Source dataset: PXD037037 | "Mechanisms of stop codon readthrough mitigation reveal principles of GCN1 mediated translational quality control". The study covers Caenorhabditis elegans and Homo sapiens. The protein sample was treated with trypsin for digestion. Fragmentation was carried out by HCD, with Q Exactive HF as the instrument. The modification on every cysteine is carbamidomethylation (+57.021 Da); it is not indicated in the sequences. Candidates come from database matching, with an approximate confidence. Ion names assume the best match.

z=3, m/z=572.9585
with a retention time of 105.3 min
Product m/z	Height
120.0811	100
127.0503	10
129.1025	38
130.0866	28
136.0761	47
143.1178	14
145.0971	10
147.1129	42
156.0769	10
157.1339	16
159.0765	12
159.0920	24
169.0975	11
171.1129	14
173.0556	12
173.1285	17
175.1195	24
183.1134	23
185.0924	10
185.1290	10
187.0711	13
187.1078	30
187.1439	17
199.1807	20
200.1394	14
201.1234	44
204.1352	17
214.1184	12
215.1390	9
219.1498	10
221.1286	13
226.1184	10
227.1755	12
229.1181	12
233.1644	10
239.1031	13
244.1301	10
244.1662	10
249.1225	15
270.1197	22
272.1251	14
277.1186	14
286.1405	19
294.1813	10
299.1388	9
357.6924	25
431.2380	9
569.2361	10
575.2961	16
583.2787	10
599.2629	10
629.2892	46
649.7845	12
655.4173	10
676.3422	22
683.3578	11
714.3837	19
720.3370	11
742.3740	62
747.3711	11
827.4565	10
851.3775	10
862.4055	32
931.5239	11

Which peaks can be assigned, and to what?
120.08 immonium F, 129.10 y1-H2O, 130.09 y1-NH3, 147.11 y1, 201.12 a2, 229.12 b2, 249.12 b4-NH3++, 294.18 y2, 431.24 y3, 575.30 y5, 629.29 b5, 676.34 y6, 714.38 a6, 742.37 b6, 862.41 y8

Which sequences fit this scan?
DLERDLIGETSGHFK 99%